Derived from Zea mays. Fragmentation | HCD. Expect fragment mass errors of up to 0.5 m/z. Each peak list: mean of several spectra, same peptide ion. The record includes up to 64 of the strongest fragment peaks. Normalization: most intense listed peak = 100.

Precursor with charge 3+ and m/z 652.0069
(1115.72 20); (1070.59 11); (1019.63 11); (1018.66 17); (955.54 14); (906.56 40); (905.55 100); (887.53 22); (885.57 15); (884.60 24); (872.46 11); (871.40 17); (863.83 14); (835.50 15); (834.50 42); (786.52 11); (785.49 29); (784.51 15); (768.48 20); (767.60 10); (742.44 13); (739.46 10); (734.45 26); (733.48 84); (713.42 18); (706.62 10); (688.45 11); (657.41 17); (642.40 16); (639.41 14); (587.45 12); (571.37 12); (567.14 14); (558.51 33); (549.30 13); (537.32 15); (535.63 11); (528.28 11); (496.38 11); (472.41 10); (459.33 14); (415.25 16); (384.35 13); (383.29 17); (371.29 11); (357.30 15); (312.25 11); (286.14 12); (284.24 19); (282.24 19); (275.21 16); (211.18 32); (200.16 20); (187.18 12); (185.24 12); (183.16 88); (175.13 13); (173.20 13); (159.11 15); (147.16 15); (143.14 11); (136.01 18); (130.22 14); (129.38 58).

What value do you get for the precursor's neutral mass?
Neutral mass: 1952.999 Da; formula: (m/z − 1.00728) × 3.

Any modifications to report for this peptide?
No, nothing to report.

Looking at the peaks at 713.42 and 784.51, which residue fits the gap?
The gap is 71.09, which matches alanine (A), residue mass 71.04.

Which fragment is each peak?
m/z 147.16: y1
m/z 183.16: b2-NH3
m/z 200.16: b2
m/z 284.24: y2
m/z 312.25: b3-NH3
m/z 357.30: b7²⁺ or y9³⁺
m/z 415.25: y3
m/z 528.28: y4
m/z 571.37: b5
m/z 639.41: y5-H2O
m/z 642.40: b6
m/z 657.41: y5
m/z 713.42: b7
m/z 768.48: y6-NH3
m/z 784.51: b8
m/z 785.49: y6
m/z 786.52: y6 13C
m/z 884.60: y7
m/z 955.54: y8
m/z 1070.59: b11

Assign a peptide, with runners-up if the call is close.
AKEELAAATNAVQELMHK (almost certain)

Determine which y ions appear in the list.
y1, y2, y3, y4, y5, y6, y7 and y8.

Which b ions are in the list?
b2, b5, b6, b7, b8 and b11.